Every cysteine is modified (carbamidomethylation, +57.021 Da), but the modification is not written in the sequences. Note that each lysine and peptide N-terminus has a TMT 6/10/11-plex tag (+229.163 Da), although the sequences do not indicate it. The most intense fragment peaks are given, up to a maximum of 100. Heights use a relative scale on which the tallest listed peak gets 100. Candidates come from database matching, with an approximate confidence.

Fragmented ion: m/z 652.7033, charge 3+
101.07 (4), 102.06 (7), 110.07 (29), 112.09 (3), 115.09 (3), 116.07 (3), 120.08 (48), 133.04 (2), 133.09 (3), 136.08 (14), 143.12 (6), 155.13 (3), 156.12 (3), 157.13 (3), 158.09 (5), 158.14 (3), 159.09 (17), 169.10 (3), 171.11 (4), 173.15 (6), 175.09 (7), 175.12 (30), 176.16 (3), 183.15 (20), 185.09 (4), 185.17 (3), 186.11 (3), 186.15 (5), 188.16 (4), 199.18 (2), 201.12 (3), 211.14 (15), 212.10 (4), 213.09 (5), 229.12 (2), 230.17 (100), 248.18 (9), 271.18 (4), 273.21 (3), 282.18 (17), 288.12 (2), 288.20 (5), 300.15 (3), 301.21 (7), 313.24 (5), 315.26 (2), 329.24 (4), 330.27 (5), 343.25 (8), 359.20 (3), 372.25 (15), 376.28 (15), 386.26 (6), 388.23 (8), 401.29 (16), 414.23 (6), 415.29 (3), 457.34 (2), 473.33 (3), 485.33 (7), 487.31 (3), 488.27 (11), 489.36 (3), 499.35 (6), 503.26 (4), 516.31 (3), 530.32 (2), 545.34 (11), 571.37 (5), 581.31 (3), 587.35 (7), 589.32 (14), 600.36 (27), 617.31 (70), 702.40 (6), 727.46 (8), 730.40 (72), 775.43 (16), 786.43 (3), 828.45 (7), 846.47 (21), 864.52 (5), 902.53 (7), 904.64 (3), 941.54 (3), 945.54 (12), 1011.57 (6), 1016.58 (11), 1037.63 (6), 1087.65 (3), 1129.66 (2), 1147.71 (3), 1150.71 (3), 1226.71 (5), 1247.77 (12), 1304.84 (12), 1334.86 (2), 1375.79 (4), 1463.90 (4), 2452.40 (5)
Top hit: SGNELPLAVASTADLIR
P(correct): 0.99
Calculated monoisotopic mass: 1955.0890 Da
Precursor mass error: -0.5 ppm
Intensity explained: 47%
Backbone bonds with an ion: 13 of 16
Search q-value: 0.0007
Organism: Homo sapiens
Order not fixed by the main ion series: S1-N3, S11-T12
Assigned peaks:
- 175.12: y1+
- 288.20: y2+
- 401.29: y3+
- 516.31: y4+
- 587.35: y5+
- 775.43: y7+
- 846.47: y8+
- 945.54: y9+
- 1016.58: y10+
- 1129.66: y11+
- 1226.71: y12+
- 488.27: b3+
- 617.31: b4+
- 730.40: b5+
- 1011.57: b8+
- 158.09: y1-NH3+
- 271.18: y2-NH3+
- 589.32: a4+
- 702.40: a5+
- 282.18: int(PLA)
- 288.12: int(TAD)
- 102.06: E immonium
- 112.09: R-NH3 immonium
- 230.17: tag ion

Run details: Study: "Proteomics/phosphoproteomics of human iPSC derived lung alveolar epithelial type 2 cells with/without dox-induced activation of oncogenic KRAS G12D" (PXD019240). Origin (species): Homo sapiens. Experimental condition: strain: iPSC line with NKX2-1 GFP and SFTPC tdTomato reporters; material: iPSC-derived alveolar epithelial type 2 cells; genotype: doxycycline-inducible KRAS G12D in AAVS1; extract: whole proteome; tmt mix: doxycycline vs vehicle. Enzyme: trypsin. Acquisition was done on Q Exactive HF-X. The peak lists were processed by MaxQuant, which moves fragments of known charge to their 1+ m/z.